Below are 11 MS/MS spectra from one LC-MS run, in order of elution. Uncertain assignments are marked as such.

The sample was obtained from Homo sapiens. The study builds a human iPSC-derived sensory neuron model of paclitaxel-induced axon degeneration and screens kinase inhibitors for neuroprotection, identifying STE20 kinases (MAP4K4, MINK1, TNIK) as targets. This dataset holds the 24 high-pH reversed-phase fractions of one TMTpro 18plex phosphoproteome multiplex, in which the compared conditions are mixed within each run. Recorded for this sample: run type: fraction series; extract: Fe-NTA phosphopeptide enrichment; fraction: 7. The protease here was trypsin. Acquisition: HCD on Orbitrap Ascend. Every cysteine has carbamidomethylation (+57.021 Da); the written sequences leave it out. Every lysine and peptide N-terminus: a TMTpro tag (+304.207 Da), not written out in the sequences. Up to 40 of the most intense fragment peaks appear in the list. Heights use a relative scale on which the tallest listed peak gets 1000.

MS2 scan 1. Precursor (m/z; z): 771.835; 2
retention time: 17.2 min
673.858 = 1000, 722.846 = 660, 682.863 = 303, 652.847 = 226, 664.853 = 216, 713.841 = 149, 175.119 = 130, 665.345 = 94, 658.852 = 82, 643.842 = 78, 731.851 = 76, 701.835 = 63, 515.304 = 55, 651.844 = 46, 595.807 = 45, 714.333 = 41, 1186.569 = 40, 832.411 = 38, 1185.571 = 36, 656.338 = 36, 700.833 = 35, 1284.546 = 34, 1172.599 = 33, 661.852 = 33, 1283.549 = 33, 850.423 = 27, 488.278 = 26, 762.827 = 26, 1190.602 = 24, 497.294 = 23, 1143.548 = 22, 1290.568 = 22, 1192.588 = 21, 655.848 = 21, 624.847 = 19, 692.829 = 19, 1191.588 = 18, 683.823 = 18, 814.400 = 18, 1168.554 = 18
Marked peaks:
ion	m/z
y_1+ +R	175.119
y_4+ +PSR	515.304
y_4-H2O+	497.294
b_3-H3PO4+	488.278
p-H3PO4++	722.846
p-H2O++	762.827
ID: GGS[Phospho]TSSS[Phospho]PSRR [very low] or GGS[Phospho]TSSSPS[Phospho]RR [very low] or GGSTSSS[Phospho]PS[Phospho]RR [very low] or GGSTSS[Phospho]S[Phospho]PSRR [very low]
Localization is not certain.
Measured neutral mass: 1541.655 Da

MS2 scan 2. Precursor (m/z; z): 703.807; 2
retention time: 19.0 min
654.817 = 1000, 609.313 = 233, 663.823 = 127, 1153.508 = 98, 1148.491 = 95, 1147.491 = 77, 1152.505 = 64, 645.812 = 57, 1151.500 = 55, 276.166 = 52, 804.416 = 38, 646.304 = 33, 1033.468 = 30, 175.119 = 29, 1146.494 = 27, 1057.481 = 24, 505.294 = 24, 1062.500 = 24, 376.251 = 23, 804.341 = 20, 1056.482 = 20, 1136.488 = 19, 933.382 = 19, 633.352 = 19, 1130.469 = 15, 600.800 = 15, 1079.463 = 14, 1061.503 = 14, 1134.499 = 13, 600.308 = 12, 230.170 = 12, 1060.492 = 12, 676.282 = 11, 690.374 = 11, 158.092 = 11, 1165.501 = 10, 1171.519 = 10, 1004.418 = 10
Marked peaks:
ion	m/z
y_1+ +R	175.119
y_2+ +T	276.166
b_1+ +A	376.251
b_2+ +E	505.294
b_3+ +Q	633.352
b_4+ +G	690.374
b_5+ +N	804.416
y_1-NH3+	158.092
y_6-H3PO4+	676.282
y_7-H3PO4+	804.341
y_8-H3PO4+	933.382
b_7-H3PO4+	1033.468
p-H3PO4++	654.817
ID: AEQGNCS[Phospho]TR [high]
Measured neutral mass: 1405.599 Da

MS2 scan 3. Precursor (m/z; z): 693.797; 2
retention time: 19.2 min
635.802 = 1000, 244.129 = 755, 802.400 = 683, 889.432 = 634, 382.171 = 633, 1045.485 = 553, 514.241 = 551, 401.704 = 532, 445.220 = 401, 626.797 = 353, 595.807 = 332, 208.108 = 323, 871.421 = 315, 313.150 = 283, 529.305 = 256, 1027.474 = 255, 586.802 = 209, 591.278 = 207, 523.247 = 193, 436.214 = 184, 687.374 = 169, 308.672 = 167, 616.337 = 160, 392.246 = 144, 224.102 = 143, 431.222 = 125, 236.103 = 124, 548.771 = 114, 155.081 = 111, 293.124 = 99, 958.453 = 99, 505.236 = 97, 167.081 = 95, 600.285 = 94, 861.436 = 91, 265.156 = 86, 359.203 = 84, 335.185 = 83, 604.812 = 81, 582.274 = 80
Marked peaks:
ion	m/z
y_3+ +PGA	244.129
b_1+ +S	392.246
b_2+ +H	529.305
b_3+ +S	616.337
b_4+ +A	687.374
b_5+ +D	802.400
b_5++	401.704
b_6+ +S	889.432
b_6++	445.220
y_4-H3PO4+	313.150
b_6-H2O+	871.421
b_6-H2O++	436.214
b_7-H2O+	958.453
b_8-H3PO4+	1045.485
b_8-H3PO4++	523.247
b_10-H3PO4++	600.285
a_6+	861.436
int. PG	155.081
ID: SHSADSSS[Phospho]PGA [fairly high]
Measured neutral mass: 1385.579 Da

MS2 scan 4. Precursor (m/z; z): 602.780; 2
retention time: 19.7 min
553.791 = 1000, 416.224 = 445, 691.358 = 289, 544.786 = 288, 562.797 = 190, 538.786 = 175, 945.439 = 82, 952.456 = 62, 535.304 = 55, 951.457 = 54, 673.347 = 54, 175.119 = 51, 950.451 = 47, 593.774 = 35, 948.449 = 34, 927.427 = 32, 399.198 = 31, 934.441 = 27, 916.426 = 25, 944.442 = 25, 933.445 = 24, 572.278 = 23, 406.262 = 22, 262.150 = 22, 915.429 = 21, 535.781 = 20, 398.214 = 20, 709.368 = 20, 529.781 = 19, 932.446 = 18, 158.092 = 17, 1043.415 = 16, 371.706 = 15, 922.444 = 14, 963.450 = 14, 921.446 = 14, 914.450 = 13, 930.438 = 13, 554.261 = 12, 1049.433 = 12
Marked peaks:
ion	m/z
y_1+ +R	175.119
y_2+ +S	262.150
y_4+ +PG	416.224
b_1+ +T	406.262
b_2+ +E	535.304
y_1-NH3+	158.092
y_4-H2O+	398.214
y_4-NH3+	399.198
y_6-H3PO4+	572.278
b_4-H3PO4+	691.358
p-H3PO4++	553.791
p-H2O++	593.774
ID: TESS[Phospho]PGSR [fairly high]
Measured neutral mass: 1203.545 Da

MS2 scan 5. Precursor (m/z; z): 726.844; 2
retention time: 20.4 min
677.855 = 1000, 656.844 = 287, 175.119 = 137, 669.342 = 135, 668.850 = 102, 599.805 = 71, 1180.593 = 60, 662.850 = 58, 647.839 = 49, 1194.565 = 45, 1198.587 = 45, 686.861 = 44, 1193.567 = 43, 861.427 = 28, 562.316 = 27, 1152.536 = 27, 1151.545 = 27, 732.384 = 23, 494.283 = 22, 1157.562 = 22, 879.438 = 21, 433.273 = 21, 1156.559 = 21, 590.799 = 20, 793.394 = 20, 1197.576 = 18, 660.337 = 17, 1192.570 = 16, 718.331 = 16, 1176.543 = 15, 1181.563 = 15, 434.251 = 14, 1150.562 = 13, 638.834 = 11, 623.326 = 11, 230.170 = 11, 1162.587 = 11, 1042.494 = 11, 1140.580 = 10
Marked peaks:
ion	m/z
y_1+ +R	175.119
y_3+ +YR	494.283
y_4+ +E	623.326
b_1+ +Q	433.273
b_2+ +E	562.316
y_6-H3PO4+	793.394
b_4-H3PO4+	732.384
b_5-H3PO4+	861.427
b_7-H3PO4+	1180.593
b_7-H3PO4++	590.799
p-H3PO4++	677.855
p-NH3++	718.331
ID: QES[Phospho]TEYRR [low] or QEST[Phospho]EYRR [very low]
Localization is not certain.
Measured neutral mass: 1451.673 Da

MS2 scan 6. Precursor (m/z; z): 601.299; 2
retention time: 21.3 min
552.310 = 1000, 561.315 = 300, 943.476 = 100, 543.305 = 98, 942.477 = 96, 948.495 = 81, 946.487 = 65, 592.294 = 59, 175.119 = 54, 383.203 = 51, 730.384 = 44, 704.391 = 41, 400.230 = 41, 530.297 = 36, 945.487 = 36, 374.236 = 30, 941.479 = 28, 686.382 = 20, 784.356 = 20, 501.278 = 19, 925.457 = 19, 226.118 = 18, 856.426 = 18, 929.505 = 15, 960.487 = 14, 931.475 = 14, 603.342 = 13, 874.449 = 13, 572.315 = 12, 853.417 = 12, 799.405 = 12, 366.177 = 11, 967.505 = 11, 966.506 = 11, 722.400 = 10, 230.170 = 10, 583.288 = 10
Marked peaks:
ion	m/z
y_1+ +R	175.119
y_3+ +PQ	400.230
y_4+ +T	501.278
y_5+ +A	572.315
y_7+ +GT	730.384
y_3-NH3+	383.203
b_4-H3PO4+	603.342
b_5-H3PO4+	704.391
b_5-H2O+	784.356
b_7-H3PO4+	929.505
p-H3PO4++	552.310
p-H2O++	592.294
int. PQ	226.118
ID: S[Phospho]GTATPQR [high]
Measured neutral mass: 1200.583 Da

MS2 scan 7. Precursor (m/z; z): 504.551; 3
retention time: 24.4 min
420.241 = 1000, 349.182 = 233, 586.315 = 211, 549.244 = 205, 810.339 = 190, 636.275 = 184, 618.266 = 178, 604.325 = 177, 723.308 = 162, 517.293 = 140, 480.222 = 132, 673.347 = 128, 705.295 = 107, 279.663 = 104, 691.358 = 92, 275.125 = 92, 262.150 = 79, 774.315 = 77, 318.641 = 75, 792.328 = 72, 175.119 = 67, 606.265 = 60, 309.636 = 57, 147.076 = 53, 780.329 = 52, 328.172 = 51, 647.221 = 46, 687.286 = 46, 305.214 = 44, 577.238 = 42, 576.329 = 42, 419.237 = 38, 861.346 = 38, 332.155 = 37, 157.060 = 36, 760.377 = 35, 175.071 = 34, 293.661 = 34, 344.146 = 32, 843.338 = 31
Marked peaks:
ion	m/z
y_1+ +R	175.119
y_2+ +S	262.150
y_3+ +S	349.182
y_4+ +M	480.222
y_5+ +S[Phospho]	647.221
b_1+ +D	420.241
b_2+ +P	517.293
b_3+ +S	604.325
b_4+ +S	691.358
y_3-NH3+	332.155
y_5-H3PO4+	549.244
y_5-H3PO4++	275.125
y_6-H3PO4+	636.275
y_6-H3PO4++	318.641
y_7-H3PO4+	723.308
y_8-H3PO4+	810.339
b_3-H2O+	586.315
b_4-H2O+	673.347
b_5-H2O+	760.377
a_3+	576.329
int. SS-CO	147.076
int. SS-H2O	157.060
int. SS	175.071
whole tag	305.214
ID: DPSSSSS[Phospho]MSSR [high]
Measured neutral mass: 1510.631 Da

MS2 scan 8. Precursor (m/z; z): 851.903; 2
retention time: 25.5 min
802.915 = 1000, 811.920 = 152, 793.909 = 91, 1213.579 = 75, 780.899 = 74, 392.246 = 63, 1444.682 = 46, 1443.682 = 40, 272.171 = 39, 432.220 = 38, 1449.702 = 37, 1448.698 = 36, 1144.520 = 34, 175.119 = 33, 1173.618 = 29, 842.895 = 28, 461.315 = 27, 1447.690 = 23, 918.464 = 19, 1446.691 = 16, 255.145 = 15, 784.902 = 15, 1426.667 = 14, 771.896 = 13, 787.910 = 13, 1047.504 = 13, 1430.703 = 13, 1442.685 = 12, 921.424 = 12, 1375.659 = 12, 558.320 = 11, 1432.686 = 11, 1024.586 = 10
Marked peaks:
ion	m/z
y_1+ +R	175.119
y_2+ +P	272.171
y_9+	918.464
y_10+ +E	1047.504
b_1+ +S	392.246
y_2-NH3+	255.145
y_12-H3PO4+	1213.579
b_3-H3PO4+	558.320
b_12-H3PO4+	1430.703
p-H3PO4++	802.915
p-H2O++	842.895
ID: SPS[Phospho]EGQTATTSPR [fairly high]
Measured neutral mass: 1701.791 Da

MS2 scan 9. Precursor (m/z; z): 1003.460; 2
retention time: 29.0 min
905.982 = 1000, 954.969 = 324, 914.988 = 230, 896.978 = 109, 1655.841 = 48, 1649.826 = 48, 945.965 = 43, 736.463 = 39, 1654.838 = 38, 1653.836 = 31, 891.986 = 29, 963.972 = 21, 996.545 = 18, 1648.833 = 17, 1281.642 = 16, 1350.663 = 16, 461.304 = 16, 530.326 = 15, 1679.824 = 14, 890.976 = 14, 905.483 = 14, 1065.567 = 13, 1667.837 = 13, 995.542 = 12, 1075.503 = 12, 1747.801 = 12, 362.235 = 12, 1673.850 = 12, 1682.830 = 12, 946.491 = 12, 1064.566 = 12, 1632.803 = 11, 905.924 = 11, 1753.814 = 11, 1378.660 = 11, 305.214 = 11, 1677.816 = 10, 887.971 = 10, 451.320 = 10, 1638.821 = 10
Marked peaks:
ion	m/z
y_1+ +K	451.320
y_3+ +RE	736.463
y_6+ +SGD	995.542
b_1+ +G	362.235
b_2+ +V	461.304
y_7-H3PO4+	1064.566
b_3-H3PO4+	530.326
whole tag	305.214
y_7-H3PO4+ 13C	1065.567
ID: GVS[Phospho]SES[Phospho]SGDREK [low] or GVS[Phospho]S[Phospho]ESSGDREK [very low] or GVSS[Phospho]ES[Phospho]SGDREK [very low] or GVS[Phospho]SESS[Phospho]GDREK [very low]
Localization is not certain.
Measured neutral mass: 2004.905 Da

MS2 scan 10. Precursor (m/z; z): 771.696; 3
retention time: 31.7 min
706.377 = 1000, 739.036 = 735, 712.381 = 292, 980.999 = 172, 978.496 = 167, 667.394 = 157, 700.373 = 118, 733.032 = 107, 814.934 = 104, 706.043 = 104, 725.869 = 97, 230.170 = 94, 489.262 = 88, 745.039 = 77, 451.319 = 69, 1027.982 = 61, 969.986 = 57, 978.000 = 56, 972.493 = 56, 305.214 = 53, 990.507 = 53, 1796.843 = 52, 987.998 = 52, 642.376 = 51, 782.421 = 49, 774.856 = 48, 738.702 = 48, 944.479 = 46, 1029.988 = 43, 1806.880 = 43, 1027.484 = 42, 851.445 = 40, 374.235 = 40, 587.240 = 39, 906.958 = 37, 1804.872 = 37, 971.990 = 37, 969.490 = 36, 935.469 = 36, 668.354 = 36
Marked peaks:
ion	m/z
y_1+ +K	451.319
y_3+ +SE	667.394
y_4+ +D	782.421
b_2+ +S[Phospho]D	587.240
y_5-H3PO4+	851.445
y_6-H3PO4++	642.376
y_9-H3PO4++	814.934
b_2-H3PO4+	489.262
b_8-H3PO4++	774.856
p-H3PO4+++	739.036
whole tag	305.214
ID: S[Phospho]DSEEKS[Phospho]DSEK [fairly high]
Measured neutral mass: 2312.066 Da

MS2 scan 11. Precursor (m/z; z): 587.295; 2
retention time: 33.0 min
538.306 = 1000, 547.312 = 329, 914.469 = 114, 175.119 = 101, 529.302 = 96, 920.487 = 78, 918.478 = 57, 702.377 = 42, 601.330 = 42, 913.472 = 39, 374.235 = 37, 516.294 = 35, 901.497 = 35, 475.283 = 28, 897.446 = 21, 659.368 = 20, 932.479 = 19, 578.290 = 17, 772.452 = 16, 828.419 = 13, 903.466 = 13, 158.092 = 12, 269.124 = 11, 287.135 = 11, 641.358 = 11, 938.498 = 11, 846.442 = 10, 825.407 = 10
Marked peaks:
ion	m/z
y_1+ +R	175.119
y_5+	601.330
y_6+ +T	702.377
y_1-NH3+	158.092
y_2-NH3+	287.135
b_2-H3PO4+	475.283
b_4-H3PO4+	659.368
b_5-H3PO4+	772.452
b_6-H3PO4+	901.497
p-H3PO4++	538.306
p-H2O++	578.290
ID: S[Phospho]TPSLER [high]
Measured neutral mass: 1172.575 Da